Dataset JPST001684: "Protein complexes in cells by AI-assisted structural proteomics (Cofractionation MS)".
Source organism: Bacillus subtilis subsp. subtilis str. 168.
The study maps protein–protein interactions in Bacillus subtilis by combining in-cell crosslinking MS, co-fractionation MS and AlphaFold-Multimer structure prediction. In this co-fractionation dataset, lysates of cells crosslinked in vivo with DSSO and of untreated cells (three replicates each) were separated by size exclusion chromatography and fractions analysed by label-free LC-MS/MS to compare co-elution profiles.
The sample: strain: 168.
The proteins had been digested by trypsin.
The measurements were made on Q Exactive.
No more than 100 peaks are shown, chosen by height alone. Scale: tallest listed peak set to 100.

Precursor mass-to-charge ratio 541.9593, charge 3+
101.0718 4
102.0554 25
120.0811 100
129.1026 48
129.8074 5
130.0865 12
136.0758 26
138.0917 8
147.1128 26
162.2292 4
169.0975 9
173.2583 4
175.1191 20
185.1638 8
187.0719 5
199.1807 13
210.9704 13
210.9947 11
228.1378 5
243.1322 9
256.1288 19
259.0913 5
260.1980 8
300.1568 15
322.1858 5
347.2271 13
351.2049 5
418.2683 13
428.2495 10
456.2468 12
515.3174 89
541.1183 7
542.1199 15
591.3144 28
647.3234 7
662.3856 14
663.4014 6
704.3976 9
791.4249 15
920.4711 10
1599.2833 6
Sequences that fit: {"YKGEIIEEFPASLK": "99%"}
Molecular formula: C76H118N16O23 | Calculated monoisotopic mass: 1622.8556 Da | Precursor mass error: +0.3 ppm | Explained intensity: 76% | Cleavages seen: 9 of 13 | Neutral mass: 1622.856 Da | Order not shown by the fragments: Y1-I5
Annotated peaks: 102.0554 imm. E; 120.0811 imm. F; 129.1026 y1-H2O; 130.0865 y1-NH3; 136.0758 imm. Y; 147.1128 y1; 169.0975 int PA; 187.0719 int GE; 243.1322 int EI; 256.1288 int PAS; 259.0913 int EE; 260.1980 y2; 300.1568 int GEI; 347.2271 y3; 418.2683 y4; 428.2495 int KGEI; 515.3174 y5; 591.3144 b5; 662.3856 y6; 704.3976 b6; 791.4249 y7; 920.4711 y8